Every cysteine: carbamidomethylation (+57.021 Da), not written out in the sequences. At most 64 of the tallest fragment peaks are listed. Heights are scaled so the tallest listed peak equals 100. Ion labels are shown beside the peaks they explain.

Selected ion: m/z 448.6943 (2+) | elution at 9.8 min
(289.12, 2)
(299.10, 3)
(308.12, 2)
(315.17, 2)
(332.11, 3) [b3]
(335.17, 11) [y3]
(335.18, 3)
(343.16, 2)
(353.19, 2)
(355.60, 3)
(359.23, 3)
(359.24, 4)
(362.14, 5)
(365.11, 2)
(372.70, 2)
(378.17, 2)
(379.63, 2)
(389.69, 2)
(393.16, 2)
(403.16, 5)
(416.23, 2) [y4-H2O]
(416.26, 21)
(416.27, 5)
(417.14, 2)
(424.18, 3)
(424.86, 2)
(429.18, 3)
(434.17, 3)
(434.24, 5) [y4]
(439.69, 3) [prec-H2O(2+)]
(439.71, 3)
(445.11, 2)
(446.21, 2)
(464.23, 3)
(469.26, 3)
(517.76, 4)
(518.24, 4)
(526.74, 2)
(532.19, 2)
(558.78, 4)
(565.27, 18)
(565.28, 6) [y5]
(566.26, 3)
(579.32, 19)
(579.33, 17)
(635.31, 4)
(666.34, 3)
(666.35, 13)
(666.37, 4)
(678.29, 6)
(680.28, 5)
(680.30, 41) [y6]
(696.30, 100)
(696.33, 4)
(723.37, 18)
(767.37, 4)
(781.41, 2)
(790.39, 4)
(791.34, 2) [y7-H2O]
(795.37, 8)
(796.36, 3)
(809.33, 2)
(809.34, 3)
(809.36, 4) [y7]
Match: SEDMVGMK
Match confidence: very strong, 99%
Chemical formula: C35H61N9O14S2; Calculated monoisotopic mass: 895.3779 Da; Intensity explained: 18%; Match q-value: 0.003; Protein: Small ribosomal subunit protein uS19 (rpsS, Q9A8U9); Position in protein: 63-70; Precursor neutral mass: 895.374 Da; Specificity: one end was not made by the enzyme; Residues whose order the peaks leave open: G6-K8

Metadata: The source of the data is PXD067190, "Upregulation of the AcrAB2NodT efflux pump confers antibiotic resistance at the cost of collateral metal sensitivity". Species: Caulobacter vibrioides. The study asks what physiological cost comes from constitutive upregulation of the AcrAB2NodT efflux pump in a Caulobacter vibrioides tipR deletion mutant, which is sensitive to copper and other transition metals. Whole-cell proteomes of exponential-phase cultures, treated with copper for one hour, were analysed by LC-MS/MS. The protease here was trypsin. Instrument for these spectra: timsTOF Pro.